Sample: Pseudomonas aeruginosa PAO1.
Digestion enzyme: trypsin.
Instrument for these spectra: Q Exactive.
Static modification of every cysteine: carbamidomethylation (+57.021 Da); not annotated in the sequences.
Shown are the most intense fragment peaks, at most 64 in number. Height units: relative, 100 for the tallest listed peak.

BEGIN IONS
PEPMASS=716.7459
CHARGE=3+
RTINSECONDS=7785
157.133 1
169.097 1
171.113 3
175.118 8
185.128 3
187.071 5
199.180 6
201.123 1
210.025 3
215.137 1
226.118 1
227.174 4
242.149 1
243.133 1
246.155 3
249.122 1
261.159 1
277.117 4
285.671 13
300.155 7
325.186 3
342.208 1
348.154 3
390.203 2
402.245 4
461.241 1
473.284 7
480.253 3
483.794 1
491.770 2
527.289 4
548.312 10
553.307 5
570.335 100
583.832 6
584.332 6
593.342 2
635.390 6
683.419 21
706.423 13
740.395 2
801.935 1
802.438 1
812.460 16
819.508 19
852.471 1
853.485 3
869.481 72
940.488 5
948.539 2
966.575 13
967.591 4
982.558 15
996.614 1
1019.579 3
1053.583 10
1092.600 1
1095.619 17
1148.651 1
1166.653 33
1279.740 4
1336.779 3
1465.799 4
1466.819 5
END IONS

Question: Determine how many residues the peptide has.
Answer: It has 21 residues.

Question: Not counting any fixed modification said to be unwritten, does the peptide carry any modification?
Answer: No.

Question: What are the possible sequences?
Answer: LLLSHAALFEALGELPAGVAR
How sure: 99%

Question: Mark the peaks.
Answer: 157.133: AL-CO internal; 169.097: PA internal; 171.113: LG internal; 175.118: y1; 185.128: AL internal; 187.071: GE internal; 199.180: a2; 201.123: LS internal; 215.137: EL-CO internal; 226.118: PAG internal; 227.174: b2; 242.149: ALG internal; 243.133: EL internal; 246.155: y2; 249.122: FE-CO internal; 261.159: LF internal; 277.117: FE internal; 285.671: y6(2+); 300.155: LGE internal; 325.186: PAGV internal; 348.154: FEA internal; 390.203: LFE internal; 402.245: y4; 461.241: ALFE internal; 473.284: y5; 483.794: b9(2+); 548.312: b10(2+); 553.307: y6-NH3; 570.335: y6; 583.832: b11(2+); 584.332: b11(2+) isotope; 635.390: b6; 683.419: y7; 706.423: b7; 812.460: y8; 819.508: b8; 869.481: y9; 966.575: b9; 982.558: y10; 1095.619: b10; 1148.651: b11-H2O; 1166.653: b11; 1279.740: b12; 1465.799: b14

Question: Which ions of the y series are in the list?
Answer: y1, y2, y4, y5, y6, y7, y8, y9 and y10.

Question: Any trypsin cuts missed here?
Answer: There are none.